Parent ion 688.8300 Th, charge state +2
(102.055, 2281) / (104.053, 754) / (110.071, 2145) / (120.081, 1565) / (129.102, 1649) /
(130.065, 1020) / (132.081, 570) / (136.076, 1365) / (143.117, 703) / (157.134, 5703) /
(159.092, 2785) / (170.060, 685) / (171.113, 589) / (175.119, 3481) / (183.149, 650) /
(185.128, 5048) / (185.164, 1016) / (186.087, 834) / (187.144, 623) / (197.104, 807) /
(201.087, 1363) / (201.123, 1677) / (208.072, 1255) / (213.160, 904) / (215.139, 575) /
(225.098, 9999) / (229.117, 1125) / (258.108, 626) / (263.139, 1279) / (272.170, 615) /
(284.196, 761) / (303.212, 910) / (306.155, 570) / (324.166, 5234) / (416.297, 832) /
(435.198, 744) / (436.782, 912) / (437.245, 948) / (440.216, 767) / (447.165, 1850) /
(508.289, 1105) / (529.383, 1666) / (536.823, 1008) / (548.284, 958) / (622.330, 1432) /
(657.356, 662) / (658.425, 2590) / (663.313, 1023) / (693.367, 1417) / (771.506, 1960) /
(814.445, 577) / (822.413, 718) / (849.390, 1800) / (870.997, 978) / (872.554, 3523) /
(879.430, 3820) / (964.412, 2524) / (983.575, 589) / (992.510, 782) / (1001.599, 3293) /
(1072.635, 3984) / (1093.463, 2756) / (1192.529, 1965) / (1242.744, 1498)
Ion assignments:
mz,ion
175.119,y1
435.198,y3
548.284,y4
663.313,y5
849.390,y6
964.412,y7
1093.463,y8
1192.529,y9
185.128,b2
284.196,b3
157.134,a2
102.055,Imm-E
104.053,Imm-M
159.092,Imm-W
Interpretation: AIVEDWDLMER, probability 99%
Chemical formula: C60H93N15O20S; Monoisotopic mass: 1375.6442 Da; Bonds covered: 8 of 10; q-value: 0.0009; Observed mass: 1375.645 Da; Residues whose order the peaks leave open: A1-I2, M9-E10

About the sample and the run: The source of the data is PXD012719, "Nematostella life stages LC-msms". The sample is from Nematostella vectensis. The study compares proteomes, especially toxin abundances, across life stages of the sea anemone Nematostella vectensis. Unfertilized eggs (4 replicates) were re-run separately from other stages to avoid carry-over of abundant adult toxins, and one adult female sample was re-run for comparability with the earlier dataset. The enzyme used for digestion was trypsin. Spectra were acquired by HCD fragmentation; the instrument was Q Exactive.